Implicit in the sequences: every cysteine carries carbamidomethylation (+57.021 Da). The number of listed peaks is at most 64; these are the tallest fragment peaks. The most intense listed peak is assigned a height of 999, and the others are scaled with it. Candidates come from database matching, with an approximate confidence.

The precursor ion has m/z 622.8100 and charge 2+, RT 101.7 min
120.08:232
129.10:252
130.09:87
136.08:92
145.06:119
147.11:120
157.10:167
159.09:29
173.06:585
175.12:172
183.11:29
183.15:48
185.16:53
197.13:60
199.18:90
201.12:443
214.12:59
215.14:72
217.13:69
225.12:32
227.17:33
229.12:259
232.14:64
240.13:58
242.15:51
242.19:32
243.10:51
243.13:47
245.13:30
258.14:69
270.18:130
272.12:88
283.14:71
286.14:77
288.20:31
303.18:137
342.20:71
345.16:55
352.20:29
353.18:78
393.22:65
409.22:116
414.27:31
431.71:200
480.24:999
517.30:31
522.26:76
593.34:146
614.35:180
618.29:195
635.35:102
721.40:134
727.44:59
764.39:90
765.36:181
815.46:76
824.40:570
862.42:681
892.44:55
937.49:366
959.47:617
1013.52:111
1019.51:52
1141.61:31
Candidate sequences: {"[Carbamyl]-ELPPFWEQR": "90%"}
Chemical formula: C58H81N15O16
Theoretical neutral mass: 1243.5986 Da
Precursor error: +5.5 ppm
Explained intensity: 47%
Protein: Helicase-like transcription factor (HLTF, Q14527)
Location: 259-267
Neutral mass: 1243.605 Da
Stretches of unproven order: W6-E7
Interpreted peaks:
imm(F): 120.08
a1: 145.06
imm(W): 159.09
b1: 173.06
y1: 175.12
internal-PF-CO: 217.13
internal-PF: 245.13
a2: 258.14
b2: 286.14
y2: 303.18
y6++: 431.71
b4: 480.24
y4: 618.29
y5: 765.36
y6: 862.42
y7: 959.47

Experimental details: Source organism: Homo sapiens. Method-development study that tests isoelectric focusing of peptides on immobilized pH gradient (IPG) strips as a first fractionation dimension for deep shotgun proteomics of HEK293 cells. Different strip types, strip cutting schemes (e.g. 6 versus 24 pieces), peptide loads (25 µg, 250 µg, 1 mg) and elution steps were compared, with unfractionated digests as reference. The sample: run type: fraction series; strain: HEK293; material: cells; dose: 1 mg peptide; fraction: 01. Proteins were digested with trypsin. Which fragmentation method? HCD.